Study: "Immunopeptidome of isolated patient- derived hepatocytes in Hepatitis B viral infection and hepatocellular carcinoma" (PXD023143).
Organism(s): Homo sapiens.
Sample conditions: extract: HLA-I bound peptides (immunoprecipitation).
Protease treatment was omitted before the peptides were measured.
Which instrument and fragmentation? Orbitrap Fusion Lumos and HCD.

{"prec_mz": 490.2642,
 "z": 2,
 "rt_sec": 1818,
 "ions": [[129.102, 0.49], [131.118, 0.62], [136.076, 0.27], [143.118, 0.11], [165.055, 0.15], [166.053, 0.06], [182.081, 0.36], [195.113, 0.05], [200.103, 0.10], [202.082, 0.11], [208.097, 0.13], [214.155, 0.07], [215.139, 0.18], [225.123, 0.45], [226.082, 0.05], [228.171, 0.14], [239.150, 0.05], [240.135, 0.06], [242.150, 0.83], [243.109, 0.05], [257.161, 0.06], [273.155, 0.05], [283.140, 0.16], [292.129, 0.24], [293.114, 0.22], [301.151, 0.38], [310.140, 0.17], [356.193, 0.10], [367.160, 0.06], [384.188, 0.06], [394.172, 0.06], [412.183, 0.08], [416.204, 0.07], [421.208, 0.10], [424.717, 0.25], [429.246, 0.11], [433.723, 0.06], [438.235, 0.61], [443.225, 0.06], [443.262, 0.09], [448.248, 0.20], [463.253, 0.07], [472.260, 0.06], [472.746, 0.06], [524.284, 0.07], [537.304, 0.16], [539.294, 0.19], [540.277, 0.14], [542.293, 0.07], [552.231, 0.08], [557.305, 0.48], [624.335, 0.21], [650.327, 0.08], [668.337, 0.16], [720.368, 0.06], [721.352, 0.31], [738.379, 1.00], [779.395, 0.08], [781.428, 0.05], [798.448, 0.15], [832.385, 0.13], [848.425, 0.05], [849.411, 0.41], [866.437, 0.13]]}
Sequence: LQNSVKQY
ID confidence: firm, 99%
Close rivals: none in contention
Modified residues: none | Molecular formula: C43H70N12O14 | Calculated monoisotopic mass: 978.5134 Da | Share of listed intensity explained: 64% | Source protein: Heterogeneous nuclear ribonucleoprotein K (HNRNPK, P61978) | Residues: 451-458 | Observed mass: 978.514 Da
Explained peaks: y_1 182.081; y_2 310.140; y_3 438.235; y_4 537.304; y_5 624.335; y_6 738.379; y_7 866.437; y_7²⁺ 433.723; b_2 242.150; b_3 356.193; b_4 443.225; b_5 542.293; b_7 798.448; y_2-H2O 292.129; y_2-NH3 293.114; y_3-NH3 421.208; y_6-H2O 720.368; y_6-NH3 721.352; y_7-H2O 848.425; y_7-NH3 849.411; y_7-H2O²⁺ 424.717; b_2-NH3 225.123; b_5-H2O 524.284; b_7-NH3 781.428; a_2 214.155; int. NS 202.082; int. VK 228.171; int. QN 243.109; int. KQ 257.161; int. NSV-H2O 283.140; int. NSV 301.151; int. NSVK 429.246; int. SVKQ 443.262; immonium Y 136.076